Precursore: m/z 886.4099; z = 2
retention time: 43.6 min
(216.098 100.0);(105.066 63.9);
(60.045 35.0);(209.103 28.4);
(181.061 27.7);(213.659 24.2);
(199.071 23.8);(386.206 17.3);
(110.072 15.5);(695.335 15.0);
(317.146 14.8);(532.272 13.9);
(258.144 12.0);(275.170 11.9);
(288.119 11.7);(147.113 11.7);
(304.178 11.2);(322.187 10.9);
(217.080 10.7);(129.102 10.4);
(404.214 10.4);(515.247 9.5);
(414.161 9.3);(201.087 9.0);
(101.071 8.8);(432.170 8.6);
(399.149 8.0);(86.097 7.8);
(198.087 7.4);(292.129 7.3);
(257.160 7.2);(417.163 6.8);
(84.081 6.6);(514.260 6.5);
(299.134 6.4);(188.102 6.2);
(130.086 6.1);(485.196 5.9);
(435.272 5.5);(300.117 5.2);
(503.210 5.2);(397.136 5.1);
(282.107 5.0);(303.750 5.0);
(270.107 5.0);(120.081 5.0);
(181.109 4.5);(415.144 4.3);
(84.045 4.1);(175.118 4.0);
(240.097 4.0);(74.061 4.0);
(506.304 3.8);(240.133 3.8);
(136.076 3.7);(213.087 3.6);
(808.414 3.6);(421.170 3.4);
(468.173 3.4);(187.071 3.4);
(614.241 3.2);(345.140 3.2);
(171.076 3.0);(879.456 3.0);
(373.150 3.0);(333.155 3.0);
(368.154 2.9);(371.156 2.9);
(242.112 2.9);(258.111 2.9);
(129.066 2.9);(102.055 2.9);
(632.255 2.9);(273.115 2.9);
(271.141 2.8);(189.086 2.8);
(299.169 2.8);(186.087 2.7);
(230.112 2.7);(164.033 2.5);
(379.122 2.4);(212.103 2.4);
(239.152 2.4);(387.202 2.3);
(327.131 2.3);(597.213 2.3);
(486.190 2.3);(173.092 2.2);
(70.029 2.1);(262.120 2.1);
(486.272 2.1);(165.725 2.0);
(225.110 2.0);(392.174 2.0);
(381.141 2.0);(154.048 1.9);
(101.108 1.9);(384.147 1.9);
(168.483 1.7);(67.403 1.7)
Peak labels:
y1: 147.113
y2: 275.170
y3: 404.214
y4: 532.272
y5: 695.335
y6: 808.414
y7: 879.456
b2: 216.098
b3: 317.146
b4: 432.170
b5: 503.210
b6: 632.255
y1-18: 129.102
y1-17: 130.086
y2-18: 257.160
y2-17: 258.144
y3-18: 386.206
y4-18: 514.260
y4-17: 515.247
b2-18: 198.087
b2-17: 199.071
b3-18: 299.134
b3-17: 300.117
b4-18: 414.161
b4-17: 415.144
b5-18: 485.196
b6-18: 614.241
a1: 60.045
a2: 188.102
AE-28 internal: 173.092
NA internal: 186.087
DA internal: 187.071
TD-28 internal: 189.086
AE internal: 201.087
QT-18 internal: 212.103
TD internal: 217.080
QT internal: 230.112
QE-18 internal: 240.097
QE internal: 258.111
FN internal: 262.120
TDA-18 internal: 270.107
TDA internal: 288.119
YQ internal: 292.129
NAL internal: 299.169
QTD-18 internal: 327.131
FNA internal: 333.155
QTD internal: 345.140
TDAE internal: 417.163
YQE internal: 421.170
imm(T): 74.061
imm(E-18): 84.045
imm(K-17): 84.081
imm(L/I): 86.097
imm(Q): 101.071
imm(K): 101.108
imm(E): 102.055
imm(F): 120.081
imm(Y): 136.076
Best candidate: SQTDAEFNALYQEQK, almost certain
Modified residues: none | Elemental formula: C76H114N20O29 | Calculated mass: 1770.8061 Da | Share of listed intensity explained: 64% | Protein: Thymidylate synthase (thyA, A0ABM9MZU8) | Location: 110-124 | Protein's organism: Fructobacillus tropaeoli | Neutral mass: 1770.805 Da

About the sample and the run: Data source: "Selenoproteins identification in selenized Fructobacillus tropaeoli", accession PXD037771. Sampled organism(s): Fructobacillus tropaeoli. Conditions of this sample: strain: CRL 2034; material: cell-free extract; medium: MRSf; time: 24 h growth; extract: size-exclusion chromatography selenium peak fraction, trypsin digest. Proteins were cut into peptides with trypsin. Instrument used: Q Exactive HF. Fragmentation used: HCD.